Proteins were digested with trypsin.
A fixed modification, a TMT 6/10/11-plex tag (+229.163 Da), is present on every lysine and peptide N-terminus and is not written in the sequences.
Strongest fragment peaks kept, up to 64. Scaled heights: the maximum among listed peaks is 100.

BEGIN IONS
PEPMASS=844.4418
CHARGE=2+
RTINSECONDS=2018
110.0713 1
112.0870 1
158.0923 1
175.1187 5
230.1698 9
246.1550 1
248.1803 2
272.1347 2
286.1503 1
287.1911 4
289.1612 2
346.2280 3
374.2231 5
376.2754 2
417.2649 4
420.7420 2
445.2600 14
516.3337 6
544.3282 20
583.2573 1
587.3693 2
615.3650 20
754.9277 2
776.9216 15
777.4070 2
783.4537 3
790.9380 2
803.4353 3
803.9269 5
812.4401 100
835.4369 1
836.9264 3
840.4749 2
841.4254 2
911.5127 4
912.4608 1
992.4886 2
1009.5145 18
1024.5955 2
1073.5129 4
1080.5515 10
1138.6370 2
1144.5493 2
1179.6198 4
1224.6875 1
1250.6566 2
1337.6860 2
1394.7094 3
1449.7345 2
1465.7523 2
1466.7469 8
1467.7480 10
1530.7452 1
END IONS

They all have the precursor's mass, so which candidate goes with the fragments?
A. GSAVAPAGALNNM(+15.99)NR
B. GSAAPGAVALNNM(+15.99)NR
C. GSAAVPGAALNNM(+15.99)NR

Which one? A, GSAVAPAGALNNM(+15.99)NR. Matching b and y ions: 14 for A, 9 for B and 11 for C.

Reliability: 99%
Peak labels: {"Imm-R-NH3": 112.0870, "y1-NH3": 158.0923, "y1": 175.1187, "tag ion": 230.1698, "y2-NH3": 272.1347, "b1": 287.1911, "y2": 289.1612, "a2": 346.2280, "b2": 374.2231, "a3": 417.2649, "b3": 445.2600, "a4": 516.3337, "b4": 544.3282, "a5": 587.3693, "b5": 615.3650, "b7": 783.4537, "parent-CH4SO 2+": 812.4401, "parent-H2O 2+": 835.4369, "b8": 840.4749, "y8-CH4SO": 841.4254, "b9": 911.5127, "y9-CH4SO": 912.4608, "y10-CH4SO": 1009.5145, "b10": 1024.5955, "y10": 1073.5129, "y11-CH4SO": 1080.5515, "b11": 1138.6370, "y11": 1144.5493, "y12-CH4SO": 1179.6198, "y13-CH4SO": 1250.6566, "y14-CH4SO": 1337.6860}